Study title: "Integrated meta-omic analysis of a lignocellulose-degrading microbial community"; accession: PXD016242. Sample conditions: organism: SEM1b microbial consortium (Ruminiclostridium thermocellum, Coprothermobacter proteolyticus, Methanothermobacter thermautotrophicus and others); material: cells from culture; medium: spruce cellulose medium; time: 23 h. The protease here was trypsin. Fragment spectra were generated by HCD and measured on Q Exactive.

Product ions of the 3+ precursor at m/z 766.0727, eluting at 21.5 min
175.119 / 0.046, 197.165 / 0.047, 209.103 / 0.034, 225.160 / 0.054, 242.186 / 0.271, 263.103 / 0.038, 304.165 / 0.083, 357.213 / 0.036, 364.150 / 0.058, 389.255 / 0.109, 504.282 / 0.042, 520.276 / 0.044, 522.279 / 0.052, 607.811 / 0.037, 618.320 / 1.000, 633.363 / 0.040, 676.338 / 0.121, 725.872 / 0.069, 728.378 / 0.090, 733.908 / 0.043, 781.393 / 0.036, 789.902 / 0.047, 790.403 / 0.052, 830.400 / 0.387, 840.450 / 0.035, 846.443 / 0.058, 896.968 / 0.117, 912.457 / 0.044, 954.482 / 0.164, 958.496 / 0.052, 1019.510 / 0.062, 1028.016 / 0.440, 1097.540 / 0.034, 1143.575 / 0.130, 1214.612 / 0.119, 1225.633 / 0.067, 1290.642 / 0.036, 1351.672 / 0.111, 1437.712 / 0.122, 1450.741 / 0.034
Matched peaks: 175.119 (y(1)), 618.320 (y(6)), 830.400 (y(8)), 958.496 (y(9)), 1143.575 (y(11)), 1214.612 (y(12)), 607.811 (y(12)^2), 1351.672 (y(13)), 676.338 (y(13)^2), 1450.741 (y(14)), 725.872 (y(14)^2), 789.902 (y(15)^2), 846.443 (y(16)^2), 896.968 (y(17)^2), 954.482 (y(18)^2), 1028.016 (y(19)^2), 728.378 (y(20)^3), 242.186 (b(2)), 389.255 (b(3)), 504.282 (b(4)), 733.908 (b(13)^2), 781.393 (y(15)-NH3^2), 1019.510 (y(19)-NH3^2), 225.160 (b(2)-NH3), 209.103 (int HA), 263.103 (int FD), 364.150 (int FDT), 790.403 (y(15)^2 isotope)
Assignment: LKFDTLQVHAGQKPDPTTGSR
Confidence in the match: 0.99
Modified residues: none | Chemical formula: C100H162N30O32 | Calculated mass: 2295.1971 Da | Mass error: -0.4 ppm | Explained intensity: 86% | Bond coverage: 14 of 20 | From protein: O-acetylhomoserine/O-acetylserine sulfhydrylase (Cthe_1842, A3DGI4) | Precursor neutral mass: 2295.196 Da | Residues the ladder does not order: G11-Q12, P14-D15, P16-S20